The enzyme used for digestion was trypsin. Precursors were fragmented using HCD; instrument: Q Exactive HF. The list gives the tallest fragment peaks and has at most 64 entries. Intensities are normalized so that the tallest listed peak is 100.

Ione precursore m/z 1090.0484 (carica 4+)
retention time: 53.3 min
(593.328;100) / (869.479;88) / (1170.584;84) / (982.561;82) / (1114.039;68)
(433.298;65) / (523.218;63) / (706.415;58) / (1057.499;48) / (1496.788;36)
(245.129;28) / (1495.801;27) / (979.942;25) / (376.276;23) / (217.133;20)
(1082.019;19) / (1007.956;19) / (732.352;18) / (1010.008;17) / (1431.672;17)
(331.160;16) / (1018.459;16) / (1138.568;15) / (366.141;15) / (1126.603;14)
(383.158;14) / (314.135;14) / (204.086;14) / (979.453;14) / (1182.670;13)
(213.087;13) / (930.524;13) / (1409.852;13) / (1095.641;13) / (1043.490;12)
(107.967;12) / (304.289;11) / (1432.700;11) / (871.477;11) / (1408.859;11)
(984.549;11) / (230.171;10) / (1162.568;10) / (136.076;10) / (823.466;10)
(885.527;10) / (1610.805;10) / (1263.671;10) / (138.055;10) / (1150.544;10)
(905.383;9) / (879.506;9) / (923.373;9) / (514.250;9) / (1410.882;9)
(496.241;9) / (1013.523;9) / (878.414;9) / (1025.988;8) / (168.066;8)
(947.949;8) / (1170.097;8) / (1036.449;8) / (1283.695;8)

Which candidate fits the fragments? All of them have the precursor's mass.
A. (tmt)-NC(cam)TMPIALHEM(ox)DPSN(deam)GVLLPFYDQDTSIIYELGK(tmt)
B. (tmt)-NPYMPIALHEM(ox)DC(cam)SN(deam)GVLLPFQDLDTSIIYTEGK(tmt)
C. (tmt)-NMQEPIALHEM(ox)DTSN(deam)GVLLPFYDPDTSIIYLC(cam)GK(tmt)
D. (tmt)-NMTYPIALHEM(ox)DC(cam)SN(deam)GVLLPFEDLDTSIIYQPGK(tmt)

It is C, (tmt)-NMQEPIALHEM(ox)DTSN(deam)GVLLPFYDPDTSIIYLC(cam)GK(tmt). Count the b and y ions that match: 10 for A, 2 for B, 21 for C and 2 for D.

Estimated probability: 0.95
Fragment annotation: 136.08 = immonium Y, 213.09 = int DP, 217.13 = int PF-CO, 230.17 = tag ion, 245.13 = int PF, 314.14 = int PDT, 376.28 = y1, 433.30 = y2, 514.25 = int PDTSI, 523.22 = int PFYD, 593.33 = y3, 706.42 = y4, 732.35 = b4, 869.48 = y5, 878.41 = b13^2, 979.45 = b15^2, 982.56 = y6, 1007.96 = b16^2, 1013.52 = b7, 1057.50 = b17^2, 1095.64 = y7, 1114.04 = b18^2, 1126.60 = b8, 1170.58 = b19^2, 1182.67 = y8, 1263.67 = b9, 1431.67 = b23^2, 1495.80 = y11, 1610.81 = y12